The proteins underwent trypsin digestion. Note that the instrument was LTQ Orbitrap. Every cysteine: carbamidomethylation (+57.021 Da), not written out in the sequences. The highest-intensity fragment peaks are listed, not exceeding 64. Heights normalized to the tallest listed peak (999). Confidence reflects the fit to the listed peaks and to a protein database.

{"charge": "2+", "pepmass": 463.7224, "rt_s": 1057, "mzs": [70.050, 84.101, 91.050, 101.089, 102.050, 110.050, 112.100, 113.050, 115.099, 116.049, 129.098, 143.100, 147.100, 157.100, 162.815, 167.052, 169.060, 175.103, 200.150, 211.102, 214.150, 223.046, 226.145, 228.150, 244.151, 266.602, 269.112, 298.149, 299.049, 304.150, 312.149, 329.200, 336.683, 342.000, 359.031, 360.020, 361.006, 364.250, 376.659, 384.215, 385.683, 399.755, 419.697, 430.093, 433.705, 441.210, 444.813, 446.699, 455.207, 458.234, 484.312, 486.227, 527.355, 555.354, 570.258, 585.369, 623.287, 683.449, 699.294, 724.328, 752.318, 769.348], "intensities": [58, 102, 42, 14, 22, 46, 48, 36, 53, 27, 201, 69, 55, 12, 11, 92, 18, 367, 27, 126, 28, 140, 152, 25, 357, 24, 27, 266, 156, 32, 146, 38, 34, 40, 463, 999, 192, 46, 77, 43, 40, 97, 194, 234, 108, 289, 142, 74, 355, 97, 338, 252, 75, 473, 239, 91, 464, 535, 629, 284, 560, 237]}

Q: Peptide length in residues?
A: The peptide is 7 residues long.

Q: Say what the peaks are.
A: 699.29 y5; 752.32 b6; 623.29 b5; 455.21 parent-NH3^2; 441.21 y3; 724.33 a6; 486.23 b4; 570.26 y4; 419.70 y6-NH3^2; 312.15 b5^2; 458.23 a4; 376.66 b6^2; 200.15 a2; 228.15 b2

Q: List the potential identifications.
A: AREEHER
Posterior probability: 95%
Alternative assignments: none in contention

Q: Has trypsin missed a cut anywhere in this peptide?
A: Missed sites: 1, after R2.

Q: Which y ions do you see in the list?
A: y3, y4 and y5.

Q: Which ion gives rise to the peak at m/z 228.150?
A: m/z 228.150: b2, the first 2 residues (AR), charge 1+.

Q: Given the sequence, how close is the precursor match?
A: Against the calculated m/z of 463.7256, the error is -6.8 ppm.